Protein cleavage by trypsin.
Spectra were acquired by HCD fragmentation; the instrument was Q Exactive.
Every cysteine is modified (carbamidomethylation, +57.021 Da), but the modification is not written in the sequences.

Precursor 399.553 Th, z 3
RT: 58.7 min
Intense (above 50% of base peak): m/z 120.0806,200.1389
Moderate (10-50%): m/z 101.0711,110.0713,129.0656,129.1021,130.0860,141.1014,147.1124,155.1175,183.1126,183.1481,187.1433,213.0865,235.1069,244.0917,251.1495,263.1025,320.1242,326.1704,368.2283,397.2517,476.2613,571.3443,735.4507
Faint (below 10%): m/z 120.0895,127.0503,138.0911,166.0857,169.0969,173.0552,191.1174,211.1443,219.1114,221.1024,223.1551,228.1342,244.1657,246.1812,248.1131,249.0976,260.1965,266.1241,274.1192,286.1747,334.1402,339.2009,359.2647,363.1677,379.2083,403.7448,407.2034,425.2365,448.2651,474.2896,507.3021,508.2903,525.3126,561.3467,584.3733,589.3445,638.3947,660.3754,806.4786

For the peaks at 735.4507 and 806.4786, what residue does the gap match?
gap=71.0279; residue=alanine (A); residue mass=71.0371

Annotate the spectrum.
147.1124 [y1]; 260.1965 [y2]; 397.2517 [y3]; 525.3126 [y4]; 638.3947 [y5]; 735.4507 [y6]; 368.2283 [y6 2+]; 806.4786 [y7]; 403.7448 [y7 2+]; 129.0656 [b2]; 244.0917 [b3]; 129.1021 [y1-H2O]; 130.0860 [y1-NH3]; 507.3021 [y4-H2O]; 508.2903 [y4-NH3]; 101.0711 [a2]; 320.1242 [int. GDF]; 334.1402 [int. DFA]; 339.2009 [int. PLQ]; 379.2083 [int. LQH]; 476.2613 [int. PLQH]; 589.3445 [int. PLQHI]; 110.0713 [imm H]; 120.0806 [imm F]

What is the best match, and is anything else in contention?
{"AGDFAPLQHIK": "firm, 99%"}